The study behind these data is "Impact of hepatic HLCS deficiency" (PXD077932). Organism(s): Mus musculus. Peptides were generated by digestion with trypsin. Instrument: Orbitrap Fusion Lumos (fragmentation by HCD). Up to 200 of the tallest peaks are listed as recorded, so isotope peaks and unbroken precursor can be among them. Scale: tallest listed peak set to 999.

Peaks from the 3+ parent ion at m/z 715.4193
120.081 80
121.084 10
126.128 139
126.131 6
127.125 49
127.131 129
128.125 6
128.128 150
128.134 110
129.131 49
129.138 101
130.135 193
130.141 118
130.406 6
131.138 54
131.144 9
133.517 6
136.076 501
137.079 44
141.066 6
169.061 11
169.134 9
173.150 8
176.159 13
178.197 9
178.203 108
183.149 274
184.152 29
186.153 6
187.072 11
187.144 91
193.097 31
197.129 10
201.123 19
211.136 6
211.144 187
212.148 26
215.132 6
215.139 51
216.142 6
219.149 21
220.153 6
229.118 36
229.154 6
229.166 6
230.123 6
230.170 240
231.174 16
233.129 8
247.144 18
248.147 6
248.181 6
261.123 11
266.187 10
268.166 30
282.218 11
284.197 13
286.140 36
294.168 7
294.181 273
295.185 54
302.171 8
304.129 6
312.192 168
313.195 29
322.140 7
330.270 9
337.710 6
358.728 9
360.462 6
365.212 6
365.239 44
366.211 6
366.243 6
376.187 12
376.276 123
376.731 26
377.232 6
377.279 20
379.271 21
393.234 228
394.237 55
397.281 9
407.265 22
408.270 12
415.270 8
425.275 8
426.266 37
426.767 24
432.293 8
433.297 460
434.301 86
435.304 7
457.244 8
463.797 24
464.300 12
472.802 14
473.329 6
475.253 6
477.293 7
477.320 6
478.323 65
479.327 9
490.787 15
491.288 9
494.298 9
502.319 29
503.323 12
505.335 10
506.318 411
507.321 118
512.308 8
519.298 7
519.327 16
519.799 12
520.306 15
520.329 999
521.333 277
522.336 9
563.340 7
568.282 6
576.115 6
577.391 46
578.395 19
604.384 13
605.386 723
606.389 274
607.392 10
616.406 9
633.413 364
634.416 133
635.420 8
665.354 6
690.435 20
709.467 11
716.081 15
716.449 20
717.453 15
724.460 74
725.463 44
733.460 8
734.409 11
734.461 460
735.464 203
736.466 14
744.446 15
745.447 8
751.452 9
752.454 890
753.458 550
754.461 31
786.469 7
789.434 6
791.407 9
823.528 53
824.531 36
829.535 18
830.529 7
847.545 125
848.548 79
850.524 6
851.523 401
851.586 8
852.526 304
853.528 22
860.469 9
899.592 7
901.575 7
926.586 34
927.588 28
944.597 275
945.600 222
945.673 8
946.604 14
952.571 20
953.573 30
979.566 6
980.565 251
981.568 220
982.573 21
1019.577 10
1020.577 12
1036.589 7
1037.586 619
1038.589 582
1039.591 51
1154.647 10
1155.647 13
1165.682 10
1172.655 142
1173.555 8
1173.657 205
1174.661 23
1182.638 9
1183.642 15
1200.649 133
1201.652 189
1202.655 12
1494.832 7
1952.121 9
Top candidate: [+229.1629]-YIVFVEGYPLTISGK[+229.1629] (almost certain)
PTMs: a TMT 6/10/11-plex tag on the N-terminus and a TMT 6/10/11-plex tag on K15
Elemental formula: C98[13C]8H164N18[15N]2O26
Calculated monoisotopic mass: 2143.2335 Da
Error: +1.2 ppm
Matched intensity: 93%
Bonds covered: 14 of 14
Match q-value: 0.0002
From protein: Medium-chain acyl-CoA ligase ACSF2, mitochondrial (Acsf2, Q8VCW8)
Protein positions: 585-599
Identified fragments:
120.08: imm(F)
121.08: imm(F) 13C
126.13: tag reporter
126.13: tag reporter
127.13: tag reporter
127.13: tag reporter
128.13: tag reporter
128.13: tag reporter
128.13: tag reporter
129.13: tag reporter
129.14: tag reporter
130.14: tag reporter
130.14: tag reporter
131.14: tag reporter
131.14: tag reporter
136.08: imm(Y)
137.08: imm(Y) 13C
169.06: int EG-H2O
183.15: int PL-CO
184.15: int PL-CO 13C
187.07: int EG
187.14: int LT-CO
197.13: int LT-H2O
201.12: int IS
211.14: int PL
212.15: int PL 13C
215.14: int LT
216.14: int LT 13C
219.15: int VF-CO
220.15: int VF-CO 13C
229.12: int VE
230.12: int VE 13C
230.17: whole tag
231.17: whole tag 13C
233.13: int YP-CO
247.14: int VF
248.15: int VF 13C
261.12: int YP
286.14: int VEG
294.18: int PLT-H2O
295.19: int PLT-H2O 13C
302.17: int TIS
312.19: int PLT
313.20: int PLT 13C
358.73: y5-H2O²⁺
365.24: a1
366.24: a1 13C
376.19: int FVE
376.28: y1
377.28: y1 13C
393.23: b1
394.24: b1 13C
415.27: y6-H2O²⁺
425.28: int PLTI
433.30: y2
434.30: y2 13C
435.30: y2 13C2
463.80: y7-H2O²⁺
464.30: y7-H2O²⁺ 13C
472.80: y7²⁺
475.25: int VFVE
478.32: a2
479.33: a2 13C
502.32: y3-H2O
503.32: y3-H2O 13C
506.32: b2
507.32: b2 13C
512.31: int PLTIS
520.33: y3
521.33: y3 13C
522.34: y3 13C2
577.39: a3
578.40: a3 13C
605.39: b3
606.39: b3 13C
607.39: b3 13C2
633.41: y4
634.42: y4 13C
635.42: y4 13C2
724.46: a4
725.46: a4 13C
734.46: y5
735.46: y5 13C
736.47: y5 13C2
752.45: b4
753.46: b4 13C
754.46: b4 13C2
823.53: a5
824.53: a5 13C
829.54: y6-H2O
847.55: y6
848.55: y6 13C
851.52: b5
852.53: b5 13C
853.53: b5 13C2
926.59: y7-H2O
927.59: y7-H2O 13C
944.60: y7
945.60: y7 13C
946.60: y7 13C2
952.57: a6
980.57: b6
981.57: b6 13C
982.57: b6 13C2
1019.58: b7-H2O
1020.58: b7-H2O 13C
1037.59: b7
1038.59: b7 13C
1039.59: b7 13C2
1172.66: a8
1173.66: a8 13C
1174.66: a8 13C2
1182.64: b8-H2O
1200.65: b8
1201.65: b8 13C
1202.66: b8 13C2
Looks chimeric with: [+229.1629]-SVFPEAIIIRPSDIFGR, 3+, precursor 716.08. Ions: b3 563.34, b5 789.43, y7 791.41, b6 860.47